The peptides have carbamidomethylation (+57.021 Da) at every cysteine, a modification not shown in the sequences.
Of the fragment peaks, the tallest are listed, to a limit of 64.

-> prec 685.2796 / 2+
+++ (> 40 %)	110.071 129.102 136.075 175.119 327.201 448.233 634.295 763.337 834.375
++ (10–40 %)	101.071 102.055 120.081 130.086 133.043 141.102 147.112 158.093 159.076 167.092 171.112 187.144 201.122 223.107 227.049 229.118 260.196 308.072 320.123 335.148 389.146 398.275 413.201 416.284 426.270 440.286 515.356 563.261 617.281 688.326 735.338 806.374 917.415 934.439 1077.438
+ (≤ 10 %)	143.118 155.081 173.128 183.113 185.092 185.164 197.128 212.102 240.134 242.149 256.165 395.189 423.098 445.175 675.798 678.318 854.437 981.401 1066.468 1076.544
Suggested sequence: IDCM[Oxidation]AEADLCR (99%)
Molecular formula: C52H88N16O21S3; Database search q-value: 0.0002; Stretches of unproven order: I1-D2
Peak annotations: 102.055 is imm(E) | 133.043 is imm(C(cam)) | 158.093 is y(1)-NH3 | 175.119 is y(1) | 201.122 is a(2) | 229.118 is b(2) | 335.148 is y(2) | 389.146 is b(3) | 423.098 is int. DCM[Oxidation] | 448.233 is y(3) | 563.261 is y(4) | 634.295 is y(5) | 763.337 is y(6) | 834.375 is y(7) | 917.415 is y(8)-CH4SO | 981.401 is y(8) | 1077.438 is y(9)-CH4SO

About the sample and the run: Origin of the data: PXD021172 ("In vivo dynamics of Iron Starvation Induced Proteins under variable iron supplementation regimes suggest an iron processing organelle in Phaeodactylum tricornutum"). This sample is of Phaeodactylum tricornutum origin. The peptides result from digestion with trypsin. The instrument used was Q Exactive Plus.